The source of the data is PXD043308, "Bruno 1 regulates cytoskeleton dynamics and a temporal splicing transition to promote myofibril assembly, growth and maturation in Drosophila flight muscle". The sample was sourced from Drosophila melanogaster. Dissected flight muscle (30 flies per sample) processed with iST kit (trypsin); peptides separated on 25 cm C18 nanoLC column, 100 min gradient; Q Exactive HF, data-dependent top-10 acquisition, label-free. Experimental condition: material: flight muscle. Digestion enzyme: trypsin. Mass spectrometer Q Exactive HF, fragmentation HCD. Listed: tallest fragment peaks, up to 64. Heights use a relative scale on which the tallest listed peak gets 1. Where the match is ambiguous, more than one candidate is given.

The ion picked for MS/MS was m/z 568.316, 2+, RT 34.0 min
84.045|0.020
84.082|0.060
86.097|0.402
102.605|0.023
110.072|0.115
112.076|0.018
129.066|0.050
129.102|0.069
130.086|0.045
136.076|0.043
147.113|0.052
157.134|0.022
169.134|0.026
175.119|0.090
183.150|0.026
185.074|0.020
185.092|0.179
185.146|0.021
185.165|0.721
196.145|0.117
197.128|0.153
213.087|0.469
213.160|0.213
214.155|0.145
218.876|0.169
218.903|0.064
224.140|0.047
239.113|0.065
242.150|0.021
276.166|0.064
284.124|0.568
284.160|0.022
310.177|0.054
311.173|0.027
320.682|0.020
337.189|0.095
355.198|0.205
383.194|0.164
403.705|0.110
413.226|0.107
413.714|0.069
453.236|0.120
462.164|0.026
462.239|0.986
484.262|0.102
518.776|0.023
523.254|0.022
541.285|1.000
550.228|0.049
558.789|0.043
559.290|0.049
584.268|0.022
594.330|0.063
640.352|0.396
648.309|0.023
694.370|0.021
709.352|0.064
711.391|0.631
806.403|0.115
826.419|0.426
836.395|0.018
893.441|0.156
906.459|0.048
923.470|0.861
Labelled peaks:
541.29: y5
462.24: y9^2+
923.47: y9
185.17: a2
711.39: y7
284.12: internal-PDA
213.09: internal-PD
826.42: y8
86.10: L/I immonium
640.35: y6
213.16: b2
185.09: internal-PD-CO
383.19: internal-PDAV
453.24: y9-H2O^2+
110.07: H immonium
413.23: y3
484.26: y4
175.12: y1
413.71: y8^2+
239.11: internal-HT
276.17: y2
129.07: internal-GA
518.78: y10^2+
694.37: y7-NH3
320.68: y6^2+
Sequence: VLPDAVGAHTR
Certainty: 0.99
Also possible: none
Mods: none | Explained intensity: 77% | Bond coverage: 10 of 10 | From protein: Mitochondrial proton/calcium exchanger protein (Letm1, P91927) | Location: 467-477 | Stretches of unproven order: none